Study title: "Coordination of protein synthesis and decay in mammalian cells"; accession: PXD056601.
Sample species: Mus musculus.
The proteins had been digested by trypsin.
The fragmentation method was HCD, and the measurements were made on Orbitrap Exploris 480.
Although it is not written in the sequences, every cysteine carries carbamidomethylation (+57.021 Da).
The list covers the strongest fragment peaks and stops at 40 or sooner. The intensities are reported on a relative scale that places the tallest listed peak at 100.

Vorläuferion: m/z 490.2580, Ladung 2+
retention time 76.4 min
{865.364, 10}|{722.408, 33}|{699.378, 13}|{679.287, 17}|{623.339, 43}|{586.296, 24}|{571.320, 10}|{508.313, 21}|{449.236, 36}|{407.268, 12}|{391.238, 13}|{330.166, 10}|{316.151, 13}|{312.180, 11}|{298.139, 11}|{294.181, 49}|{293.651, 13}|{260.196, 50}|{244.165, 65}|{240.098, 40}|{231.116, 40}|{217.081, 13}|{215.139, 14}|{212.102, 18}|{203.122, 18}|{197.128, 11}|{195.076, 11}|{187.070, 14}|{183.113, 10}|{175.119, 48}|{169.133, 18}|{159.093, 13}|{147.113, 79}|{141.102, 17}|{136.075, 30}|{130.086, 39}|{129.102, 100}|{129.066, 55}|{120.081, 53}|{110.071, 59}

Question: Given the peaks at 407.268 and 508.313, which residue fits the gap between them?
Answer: Gap 101.045: threonine (T), residue mass 101.048.

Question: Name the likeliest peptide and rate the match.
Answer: EQVDTLFK [0.99]

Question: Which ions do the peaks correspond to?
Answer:
120.081	imm F
129.102	y1-H2O
130.086	y1-NH3
147.113	y1
240.098	b2-H2O
294.181	y2
298.139	int. VDT-H2O
316.151	int. VDT
330.166	int. DTL
407.268	y3
508.313	y4
623.339	y5
722.408	y6

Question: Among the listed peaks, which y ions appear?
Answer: y1, y2, y3, y4, y5 and y6.

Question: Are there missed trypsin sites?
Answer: No, none.

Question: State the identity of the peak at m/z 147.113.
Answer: Peak at m/z 147.113, assigned y1: the last residue (K), charge 1+.

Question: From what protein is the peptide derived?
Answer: CCAAT/enhancer-binding protein zeta (Cebpz, P53569), residues 506 to 513.